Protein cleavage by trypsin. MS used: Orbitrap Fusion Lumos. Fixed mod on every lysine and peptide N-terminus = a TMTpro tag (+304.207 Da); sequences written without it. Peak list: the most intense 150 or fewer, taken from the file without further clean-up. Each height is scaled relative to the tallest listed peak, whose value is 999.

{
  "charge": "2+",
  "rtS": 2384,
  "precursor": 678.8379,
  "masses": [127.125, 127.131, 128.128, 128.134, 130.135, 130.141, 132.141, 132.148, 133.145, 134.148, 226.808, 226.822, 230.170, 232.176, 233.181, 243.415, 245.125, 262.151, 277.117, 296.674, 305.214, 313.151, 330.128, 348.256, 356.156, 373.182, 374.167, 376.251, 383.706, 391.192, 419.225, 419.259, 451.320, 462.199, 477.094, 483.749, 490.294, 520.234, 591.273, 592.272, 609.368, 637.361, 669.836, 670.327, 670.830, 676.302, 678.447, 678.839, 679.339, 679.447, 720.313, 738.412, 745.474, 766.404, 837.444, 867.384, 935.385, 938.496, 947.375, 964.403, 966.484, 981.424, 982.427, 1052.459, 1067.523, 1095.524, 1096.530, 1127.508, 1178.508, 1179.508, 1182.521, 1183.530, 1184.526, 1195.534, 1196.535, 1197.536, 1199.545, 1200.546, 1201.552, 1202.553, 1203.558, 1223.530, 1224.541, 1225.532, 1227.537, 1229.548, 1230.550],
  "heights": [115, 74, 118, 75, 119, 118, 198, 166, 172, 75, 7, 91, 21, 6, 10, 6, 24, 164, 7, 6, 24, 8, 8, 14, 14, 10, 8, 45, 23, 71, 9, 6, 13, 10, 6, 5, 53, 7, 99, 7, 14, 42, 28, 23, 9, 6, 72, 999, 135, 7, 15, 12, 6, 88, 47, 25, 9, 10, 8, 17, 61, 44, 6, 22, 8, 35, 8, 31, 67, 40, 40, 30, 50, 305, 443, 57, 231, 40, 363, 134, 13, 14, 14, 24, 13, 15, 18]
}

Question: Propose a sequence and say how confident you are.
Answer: ANFEAEESR (0.99)

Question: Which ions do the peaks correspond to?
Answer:
* 678.839 = precursor++
* 132.141 = reporter
* 133.145 = reporter
* 132.148 = reporter
* 262.151 = y2
* 679.339 = precursor++ iso1
* 130.135 = reporter
* 130.141 = reporter
* 128.128 = reporter
* 127.125 = reporter
* 591.273 = y5
* 766.404 = b4
* 128.134 = reporter
* 134.148 = reporter
* 127.131 = reporter
* 391.192 = y3
* 966.484 = b6
* 490.294 = b2
* 837.444 = b5
* 376.251 = b1
* 981.424 = y8
* 637.361 = b3
* 1095.524 = b7
* 669.836 = precursor-H2O++
* 867.384 = y7
* 305.214 = whole tag
* 245.125 = y2-NH3
* 670.327 = precursor-NH3++
* 964.403 = y8-NH3
* 720.313 = y6
* 348.256 = a1
* 609.368 = a3
* 738.412 = a4
* 462.199 = internal NFEA
* 373.182 = y3-H2O
* 670.830 = precursor-NH3++ iso1
* 374.167 = y3-NH3
* 1096.530 = b7 iso1
* 330.128 = internal EAE
* 520.234 = y4
* 592.272 = y5 iso1
* 982.427 = y8 iso1

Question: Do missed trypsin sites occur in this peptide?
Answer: Zero.

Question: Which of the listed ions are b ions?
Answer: b1, b2, b3, b4, b5, b6 and b7.